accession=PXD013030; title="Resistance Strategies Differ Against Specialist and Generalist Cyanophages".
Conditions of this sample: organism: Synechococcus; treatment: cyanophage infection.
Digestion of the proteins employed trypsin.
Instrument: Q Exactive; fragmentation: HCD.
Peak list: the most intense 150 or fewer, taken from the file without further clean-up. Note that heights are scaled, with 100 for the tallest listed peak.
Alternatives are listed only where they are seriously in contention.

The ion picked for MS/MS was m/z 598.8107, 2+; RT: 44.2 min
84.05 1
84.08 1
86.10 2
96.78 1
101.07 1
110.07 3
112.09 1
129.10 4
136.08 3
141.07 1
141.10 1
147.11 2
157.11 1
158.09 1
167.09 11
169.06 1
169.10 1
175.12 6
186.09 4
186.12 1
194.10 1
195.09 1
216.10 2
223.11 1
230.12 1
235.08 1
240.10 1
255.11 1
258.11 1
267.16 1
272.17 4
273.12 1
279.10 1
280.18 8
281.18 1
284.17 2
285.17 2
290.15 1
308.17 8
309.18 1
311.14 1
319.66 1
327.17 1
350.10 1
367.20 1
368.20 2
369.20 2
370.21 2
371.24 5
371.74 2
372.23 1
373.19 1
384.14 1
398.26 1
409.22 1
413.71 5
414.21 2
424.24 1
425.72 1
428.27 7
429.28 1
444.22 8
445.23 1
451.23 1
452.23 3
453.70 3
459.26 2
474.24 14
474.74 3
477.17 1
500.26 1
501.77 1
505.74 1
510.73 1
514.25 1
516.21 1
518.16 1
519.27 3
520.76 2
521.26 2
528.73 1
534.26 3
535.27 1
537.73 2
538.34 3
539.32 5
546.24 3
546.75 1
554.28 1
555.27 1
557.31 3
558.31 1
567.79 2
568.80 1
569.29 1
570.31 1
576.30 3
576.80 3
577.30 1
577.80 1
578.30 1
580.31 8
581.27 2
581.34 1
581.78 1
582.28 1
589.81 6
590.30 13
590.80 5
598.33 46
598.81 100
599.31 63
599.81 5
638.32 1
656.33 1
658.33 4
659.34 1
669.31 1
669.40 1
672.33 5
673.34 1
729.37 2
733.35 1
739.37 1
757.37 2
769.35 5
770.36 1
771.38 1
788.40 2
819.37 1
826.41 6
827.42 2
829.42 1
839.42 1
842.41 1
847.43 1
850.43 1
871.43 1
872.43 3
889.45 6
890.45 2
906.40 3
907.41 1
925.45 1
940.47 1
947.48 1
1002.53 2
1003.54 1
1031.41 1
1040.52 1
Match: H(cam)LTGTSDRPR
Probability: 0.60
Runners-up: (cam)-HLTGTSDRPR, 0.30
Fragment annotation under the best match:
mz,ion
175.12,y1
272.17,y2
428.27,y3
788.40,y7
889.45,y8
1002.53,y9
501.77,y9^2+
308.17,b2
409.22,b3
769.35,b7
925.45,b8
157.11,y1-H2O
158.09,y1-NH3
771.38,y7-NH3
871.43,y8-H2O
872.43,y8-NH3
167.09,a1
280.18,a2
589.81,parent-H2O^2+
590.30,parent-NH3^2+
598.81,parent^2+
86.10,L/I immonium
110.07,H immonium
112.09,R-NH3 immonium
281.18,a2 13C
309.18,b2 13C
429.28,y3 13C
590.80,parent-NH3^2+ 13C
599.31,parent^2+ 13C
599.81,parent^2+ 13C2
770.36,b7 13C
890.45,y8 13C
1003.54,y9 13C